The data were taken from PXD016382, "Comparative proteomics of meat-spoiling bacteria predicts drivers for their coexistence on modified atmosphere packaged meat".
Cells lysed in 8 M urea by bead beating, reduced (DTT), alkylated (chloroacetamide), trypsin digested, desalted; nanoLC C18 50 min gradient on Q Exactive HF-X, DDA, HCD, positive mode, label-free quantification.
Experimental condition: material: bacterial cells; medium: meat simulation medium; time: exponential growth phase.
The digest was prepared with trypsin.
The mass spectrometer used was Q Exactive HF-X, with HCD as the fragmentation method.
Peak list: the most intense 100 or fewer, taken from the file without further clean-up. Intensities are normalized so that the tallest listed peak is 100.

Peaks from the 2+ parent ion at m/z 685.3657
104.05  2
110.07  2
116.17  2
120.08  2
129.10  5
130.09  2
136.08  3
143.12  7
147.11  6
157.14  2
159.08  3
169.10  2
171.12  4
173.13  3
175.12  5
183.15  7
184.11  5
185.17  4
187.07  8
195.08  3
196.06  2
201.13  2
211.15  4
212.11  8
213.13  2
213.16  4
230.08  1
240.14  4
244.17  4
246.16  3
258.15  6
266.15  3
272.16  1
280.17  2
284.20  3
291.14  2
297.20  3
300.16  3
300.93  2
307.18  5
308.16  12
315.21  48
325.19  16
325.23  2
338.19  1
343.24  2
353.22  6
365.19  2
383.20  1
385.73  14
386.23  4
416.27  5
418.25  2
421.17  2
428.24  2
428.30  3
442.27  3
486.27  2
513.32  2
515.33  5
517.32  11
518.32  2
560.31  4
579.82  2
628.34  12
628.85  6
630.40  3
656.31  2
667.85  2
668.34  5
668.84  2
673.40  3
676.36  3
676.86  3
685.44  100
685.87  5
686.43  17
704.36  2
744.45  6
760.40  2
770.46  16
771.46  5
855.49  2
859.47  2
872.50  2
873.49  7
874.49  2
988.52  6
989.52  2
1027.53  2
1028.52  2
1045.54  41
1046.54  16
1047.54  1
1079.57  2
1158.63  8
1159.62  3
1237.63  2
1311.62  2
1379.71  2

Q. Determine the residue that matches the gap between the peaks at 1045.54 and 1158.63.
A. Observed 113.09, residue mass 113.08, matched to leucine or isoleucine (L/I).

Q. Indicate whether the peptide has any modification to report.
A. None to report.

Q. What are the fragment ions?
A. y10 at 1045.54; y10 13C at 1046.54; b3 at 325.19; b3-NH3 at 308.16; y12²⁺ at 628.34; y5 at 517.32; b2 at 212.11; y11 at 1158.63; internal PI-CO at 183.15; y8 at 873.49; internal IG-CO at 143.12; y12²⁺ 13C at 628.85; y7 at 744.45; y9 at 988.52; b3-H2O at 307.18; y1 at 175.12; a2 at 184.11; y4 at 416.27; internal IG at 171.12; internal PI at 211.15; a3 at 297.20; y6 at 630.40; y11 13C at 1159.62; y2 at 246.16; parent-H2O²⁺ at 676.36; parent-H2O²⁺ 13C at 676.86; internal TG at 159.08; b2-NH3 at 195.08; y10-H2O at 1027.53; y9 13C at 989.52; b4-NH3 at 365.19; y8 13C at 874.49; y5 13C at 518.32; y10-NH3 at 1028.52; y11²⁺ at 579.82; y10 13C2 at 1047.54; internal PIGD at 383.20; internal ITG at 272.16

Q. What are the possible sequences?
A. NPIGDENITGLAR (0.99)

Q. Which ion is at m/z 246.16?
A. m/z 246.16 is due to y2, that is, the last 2 residues (AR), charge 1+.